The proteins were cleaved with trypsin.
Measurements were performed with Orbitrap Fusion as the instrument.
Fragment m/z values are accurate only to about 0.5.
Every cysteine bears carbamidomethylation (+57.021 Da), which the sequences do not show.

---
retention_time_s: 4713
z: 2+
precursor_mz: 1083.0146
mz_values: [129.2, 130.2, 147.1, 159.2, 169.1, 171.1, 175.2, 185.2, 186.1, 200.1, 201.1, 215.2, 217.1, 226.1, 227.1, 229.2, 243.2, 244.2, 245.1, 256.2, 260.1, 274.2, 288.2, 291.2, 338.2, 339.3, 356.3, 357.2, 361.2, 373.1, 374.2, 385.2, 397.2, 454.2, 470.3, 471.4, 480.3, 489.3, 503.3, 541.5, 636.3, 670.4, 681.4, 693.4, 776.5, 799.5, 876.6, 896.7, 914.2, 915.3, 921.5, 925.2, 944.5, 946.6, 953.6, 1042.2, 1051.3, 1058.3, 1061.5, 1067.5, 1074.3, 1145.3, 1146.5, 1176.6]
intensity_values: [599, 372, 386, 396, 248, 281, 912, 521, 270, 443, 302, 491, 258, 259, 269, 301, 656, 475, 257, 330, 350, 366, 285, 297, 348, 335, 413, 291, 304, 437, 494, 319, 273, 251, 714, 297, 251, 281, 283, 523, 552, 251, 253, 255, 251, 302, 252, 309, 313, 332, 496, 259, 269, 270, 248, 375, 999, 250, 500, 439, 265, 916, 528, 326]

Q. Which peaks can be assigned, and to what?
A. 147.1 y1 +K | 260.1 y2 +I | 374.2 y3 +N | 489.3 y4 +D | 636.3 y5 +F | 921.5 y8 +GID | 226.1 b2 +KP | 373.1 b3 +M[Oxidation] | 470.3 b4 +P | 953.6 b17++ | 159.2 imm(W) | 471.4 b4 13C

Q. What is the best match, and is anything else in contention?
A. KPM[Oxidation]PTWGSDLDGIDFDNIK, firm, 99%

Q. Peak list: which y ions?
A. y1, y2, y3, y4, y5 and y8.

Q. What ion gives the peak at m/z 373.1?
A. It is b3 at m/z 373.1: the first 3 residues (KPM), charge 1+.

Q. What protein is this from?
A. FeS assembly protein SufB (sufB, A0QWZ9), residues 72 to 90.

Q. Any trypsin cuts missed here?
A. None.